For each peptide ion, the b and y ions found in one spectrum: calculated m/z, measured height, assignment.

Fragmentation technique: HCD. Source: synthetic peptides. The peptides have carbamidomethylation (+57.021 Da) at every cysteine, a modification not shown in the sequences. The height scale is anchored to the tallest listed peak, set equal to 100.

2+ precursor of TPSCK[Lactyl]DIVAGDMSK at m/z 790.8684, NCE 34
147.11:100.0% <y1>
199.11:35.4% <b2>
234.14:34.6% <y2>
365.19:21.5% <y3>
537.23:32.0% <y5>
608.27:32.4% <y6>
707.34:25.4% <y7>
820.42:15.1% <y8>
935.45:26.5% <y9>

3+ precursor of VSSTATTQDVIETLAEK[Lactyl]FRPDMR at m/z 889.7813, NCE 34
175.12:10.9% <y1>
187.11:13.9% <b2>
274.14:2.2% <b3>
306.16:100.0% <y2>
446.22:4.2% <b5>
511.27:4.5% <y7 2+>
518.24:8.4% <y4>
611.31:1.1% <y9 2+>
667.85:2.7% <y10 2+>
718.37:11.0% <y11 2+>
782.89:10.1% <y12 2+>
839.44:17.3% <y13 2+>
888.97:28.9% <y14 2+>
946.48:27.8% <y15 2+>
1010.51:21.2% <y16 2+>
1021.52:5.0% <y7>
1061.04:44.5% <y17 2+>
1103.56:6.2% <b11>
1111.56:58.4% <y18 2+>
1147.08:32.5% <y19 2+>
1150.57:1.5% <y8>
1181.59:1.6% <b21 2+>
1197.60:10.5% <y20 2+>
1221.60:2.9% <y9>
1232.60:4.7% <b12>
1241.12:13.0% <y21 2+>
1284.63:11.5% <y22 2+>
1435.74:1.6% <y11>
1564.78:1.7% <y12>

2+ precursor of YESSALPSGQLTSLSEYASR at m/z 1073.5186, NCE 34
175.12:13.7% <y1>
262.15:2.5% <y2>
293.11:16.6% <b2>
333.19:3.6% <y3>
380.15:6.7% <b3>
496.25:9.6% <y4>
538.21:3.2% <b5>
712.33:6.1% <y6>
748.37:2.9% <y14 2+>
825.41:5.8% <y7>
912.44:12.0% <y8>
1013.49:12.9% <y9>
1126.57:9.2% <y10>
1254.63:3.4% <y11>
1311.65:5.1% <y12>
1398.69:5.4% <y13>
1495.74:100.0% <y14>
1608.82:6.8% <y15>

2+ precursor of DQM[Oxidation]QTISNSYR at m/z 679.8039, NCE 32
175.12:37.2% <y1>
244.09:58.3% <b2>
338.18:13.0% <y2>
391.13:31.1% <b3>
425.21:12.6% <y3>
519.19:6.8% <b4>
539.26:23.4% <y4>
558.26:7.5% <y9 2+>
620.23:13.4% <b5>
626.29:100.0% <y5>
739.37:49.8% <y6>
840.42:89.3% <y7>
968.48:58.1% <y8>
1115.52:24.9% <y9>
1184.49:1.3% <b10>